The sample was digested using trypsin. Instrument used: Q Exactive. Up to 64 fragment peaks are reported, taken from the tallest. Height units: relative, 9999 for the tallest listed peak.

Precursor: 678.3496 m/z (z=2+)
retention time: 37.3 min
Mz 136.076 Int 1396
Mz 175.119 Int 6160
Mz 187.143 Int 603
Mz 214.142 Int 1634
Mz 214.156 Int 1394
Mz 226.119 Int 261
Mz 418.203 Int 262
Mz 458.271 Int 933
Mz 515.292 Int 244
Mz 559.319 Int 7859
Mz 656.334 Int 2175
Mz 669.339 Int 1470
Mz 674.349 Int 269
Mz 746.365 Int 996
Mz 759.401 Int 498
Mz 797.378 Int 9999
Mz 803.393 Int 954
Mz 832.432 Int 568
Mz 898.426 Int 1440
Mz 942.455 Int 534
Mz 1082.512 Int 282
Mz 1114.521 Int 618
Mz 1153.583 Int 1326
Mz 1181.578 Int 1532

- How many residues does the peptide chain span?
  12 residues long.

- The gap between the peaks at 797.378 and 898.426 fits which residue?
  Peak-to-peak difference 101.048; matches threonine (T), residue mass 101.048.

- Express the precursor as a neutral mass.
  In daltons, 1354.685, from (m/z − 1.00728) × 2.

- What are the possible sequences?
  [Gln->pyro-Glu]-QSVVREDTPSVR
Chance of being right: 99%

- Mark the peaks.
  175.119 [y1], 458.271 [y4], 559.319 [y5], 656.334 [y6-H2O], 669.339 [precursor-H2O++], 674.349 [y6], 797.378 [b7], 803.393 [y7], 898.426 [b8], 942.455 [y8-NH3], 1082.512 [b10], 1153.583 [a11], 1181.578 [b11]

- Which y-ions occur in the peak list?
  y1, y4, y5, y6 and y7.

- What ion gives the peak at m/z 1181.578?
  You are looking at b11 at m/z 1181.578, which corresponds to the first 11 residues (QSVVREDTPSV), charge 1+.

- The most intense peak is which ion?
  The peak at m/z 797.378 is b7: the first 7 residues (QSVVRED), charge 1+.